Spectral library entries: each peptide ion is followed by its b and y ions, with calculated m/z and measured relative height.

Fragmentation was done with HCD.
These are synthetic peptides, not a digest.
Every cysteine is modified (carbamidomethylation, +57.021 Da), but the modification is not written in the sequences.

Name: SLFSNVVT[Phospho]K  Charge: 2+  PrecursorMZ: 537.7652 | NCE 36
147.113: 2300 y1
201.123: 10000 b2
328.127: 1500 y2
348.192: 700 b3
427.195: 1000 y3
526.264: 700 y4
640.307: 1700 y5
648.335: 500 b6
727.339: 3999 y6
874.407: 3401 y7

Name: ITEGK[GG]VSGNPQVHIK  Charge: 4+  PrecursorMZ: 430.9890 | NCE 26
147.113: 1200 y1
215.139: 2800 b2
260.197: 1100 y2
361.221: 10000 y6++
397.256: 1600 y3
418.243: 1000 y7++
446.754: 400 y8++
459.925: 400 y12+++
490.270: 3899 y9++
496.324: 2200 y4
536.622: 1500 y14+++
539.804: 1400 y10++
624.383: 1200 y5
643.341: 600 b5
660.873: 1300 y11++
689.383: 3000 y12++
721.436: 6899 y6
892.500: 500 y8
979.532: 900 y9

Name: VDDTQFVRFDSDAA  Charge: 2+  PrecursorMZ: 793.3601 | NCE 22
161.092: 1600 y2
215.103: 1200 b2
276.119: 800 y3
330.130: 1300 b3
363.151: 1300 y4
431.177: 2100 b4
478.178: 500 y5
559.236: 2300 b5
612.288: 1100 b10++
625.246: 1500 y6
628.799: 300 y11++
655.804: 700 b11++
686.312: 700 y12++
706.304: 2900 b6
713.318: 10000 b12++
748.836: 9302 b13++
781.348: 6899 y7
805.373: 2400 b7
880.416: 3101 y8
961.474: 2700 b8
1027.484: 4399 y9
1108.542: 1700 b9
1155.543: 1801 y10
1223.569: 1899 b10
1256.591: 500 y11
1310.601: 1000 b11
1371.618: 700 y12
1425.628: 1100 b12

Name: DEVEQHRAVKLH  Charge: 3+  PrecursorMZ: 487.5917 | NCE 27
156.077: 2300 y1
245.077: 4600 b2
269.161: 500 y2
344.145: 500 b3
362.235: 500 y6++
397.256: 200 y3
430.764: 1000 y7++
447.707: 200 b7++
473.188: 200 b4
483.225: 100 b8++
494.794: 1500 y8++
532.760: 100 b9++
559.315: 6602 y9++
567.361: 200 y5
596.807: 400 b10++
608.849: 10000 y10++
653.349: 600 b11++
673.370: 300 y11++

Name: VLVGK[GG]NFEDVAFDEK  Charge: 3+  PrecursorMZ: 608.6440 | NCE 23
147.113: 100 y1
213.160: 1899 b2
276.155: 200 y2
312.228: 200 b3
391.182: 200 y3
436.753: 100 b7++
501.274: 100 b8++
538.251: 500 y4
558.788: 300 b9++
608.322: 10000 b10++
643.841: 100 b11++
708.356: 300 y6
728.341: 200 y11++
756.852: 1500 y12++
806.386: 6201 y13++
823.383: 800 y7
862.928: 800 y14++
952.426: 300 y8
1099.494: 100 y9
1116.568: 300 b9
1213.537: 100 y10

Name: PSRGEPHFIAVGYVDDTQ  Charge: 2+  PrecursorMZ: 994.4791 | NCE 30
147.076: 4470 y1
185.092: 235 b2
248.124: 4587 y2
341.193: 823 b3
363.151: 706 y3
398.215: 706 b4
478.178: 1765 y4
511.264: 5176 b9++
527.257: 10000 b5
546.783: 9531 b10++
577.246: 2118 y5
596.317: 3765 b11++
624.310: 941 b6
624.828: 8115 b12++
706.359: 4707 b13++
740.310: 706 y6
755.894: 2118 b14++
761.369: 5059 b7
797.331: 2000 y7
813.407: 2942 b15++
870.921: 4707 b16++
896.400: 1294 y8
902.437: 471 y16++
908.437: 5059 b8
921.444: 1882 b17++
967.437: 1294 y9
1021.521: 7178 b9
1080.521: 588 y10
1092.558: 4941 b10
1191.627: 6943 b11
1248.648: 1765 b12
1411.712: 1412 b13
1461.701: 1059 y13
1510.780: 588 b14
1625.807: 353 b15
1740.834: 471 b16

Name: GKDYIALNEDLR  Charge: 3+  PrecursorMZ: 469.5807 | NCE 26
175.119: 700 y1
186.124: 400 b2
288.203: 3601 y2
289.153: 100 b5++
301.151: 600 b3
323.661: 700 y5++
324.671: 300 b6++
380.203: 900 y6++
381.213: 200 b7++
403.230: 2000 y3
415.722: 200 y7++
464.214: 1400 b4
532.273: 3201 y4
577.298: 2300 b5
646.315: 10000 y5
648.335: 7700 b6
759.400: 2000 y6
761.419: 1100 b7
830.437: 700 y7
875.462: 200 b8

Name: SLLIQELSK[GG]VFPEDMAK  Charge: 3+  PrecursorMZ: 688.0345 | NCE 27
147.113: 800 y1
201.123: 5498 b2
314.207: 3601 b3
345.660: 1300 y6++
349.190: 500 y3
419.194: 800 y7++
427.292: 700 b4
464.217: 600 y4
563.827: 800 b9++
589.797: 500 y9++
613.361: 700 b10++
633.313: 1000 y10++
684.393: 900 b6
689.855: 500 y11++
690.313: 10000 y6
754.377: 600 y12++
797.477: 3899 b7
818.406: 2900 y13++
837.381: 5698 y7
874.948: 4299 y14++
884.509: 700 b8
931.490: 4399 y15++
936.450: 2000 y8
1178.587: 400 y9
1225.715: 500 b10
1265.620: 800 y10

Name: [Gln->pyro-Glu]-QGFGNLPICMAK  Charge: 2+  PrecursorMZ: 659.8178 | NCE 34
147.113: 1500 y1
218.150: 1400 y2
316.129: 2400 b3
349.190: 800 y3
360.183: 200 y6++
373.151: 2300 b4
487.194: 2700 b5
509.221: 3301 y4
600.278: 3201 b6
622.305: 900 y5
719.358: 10000 y6
832.442: 1801 y7
946.485: 500 y8
1003.506: 200 y9

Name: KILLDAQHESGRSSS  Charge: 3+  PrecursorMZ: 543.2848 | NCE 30
106.050: 200 y1
242.186: 600 b2
423.689: 1200 y8++
460.272: 400 b8++
493.237: 200 y5
523.237: 1600 y10++
524.793: 800 b9++
580.269: 1400 y6
580.750: 1200 y11++
583.381: 200 b5
637.292: 2400 y12++
693.834: 10000 y13++
709.311: 1400 y7
750.376: 4600 y14++
782.477: 600 b7
846.370: 1000 y8

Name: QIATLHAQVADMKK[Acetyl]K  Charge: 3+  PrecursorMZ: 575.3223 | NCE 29
147.113: 2000 y1
242.150: 1000 b2
288.681: 1200 y4++
317.218: 1700 y2
346.194: 200 y5++
381.713: 400 y6++
431.247: 300 y7++
445.313: 900 y3
495.276: 400 y8++
530.795: 1700 y9++
574.807: 3899 b11++
576.354: 1300 y4
599.324: 4199 y10++
655.866: 1899 y11++
691.381: 2300 y5
706.390: 2600 y12++
735.415: 900 b7
741.909: 10000 y13++
762.418: 2500 y6
798.451: 1200 y14++
861.486: 1500 y7
1060.582: 1400 y9

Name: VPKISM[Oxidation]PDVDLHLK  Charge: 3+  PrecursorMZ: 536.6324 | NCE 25
147.113: 700 y1
197.128: 700 b2
260.197: 600 y2
313.187: 100 y5++
325.223: 100 b3
336.691: 1200 b6++
362.721: 600 y6++
397.256: 200 y3
442.731: 2000 b8++
468.761: 3701 y8++
492.265: 500 b9++
510.340: 1100 y4
585.795: 100 y10++
625.367: 2600 y5
642.337: 600 y11++
672.375: 1801 b6
706.384: 2400 y12++
724.435: 2200 y6
731.392: 400 b13++
754.911: 10000 y13++
839.462: 700 y7
884.455: 500 b8
936.515: 3701 y8

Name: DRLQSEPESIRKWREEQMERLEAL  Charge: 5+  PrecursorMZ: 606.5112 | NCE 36
132.102: 1500 y1
203.139: 400 y2
257.143: 200 b4++
272.135: 900 b2
300.659: 200 b5++
385.219: 1100 b3
513.278: 1899 b4
600.310: 1600 b5
625.328: 200 y14+++
656.336: 400 b11++
692.034: 1100 y16+++
702.351: 300 y11++
720.384: 100 b12++
729.353: 1000 b6
735.048: 900 y17+++
767.399: 10000 y18+++
810.413: 300 y19+++
839.424: 800 y20+++
859.438: 200 y13++
861.450: 100 y7

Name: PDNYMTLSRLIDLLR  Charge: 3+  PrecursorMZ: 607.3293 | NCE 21
213.087: 3845 b2
327.130: 1538 b3
401.287: 3845 y3
490.193: 1538 b4
596.295: 2307 b10++
600.377: 4614 y10++
665.897: 6924 y11++
710.350: 4614 b12++
747.429: 3845 y12++
804.451: 10000 y13++
861.964: 7690 y14++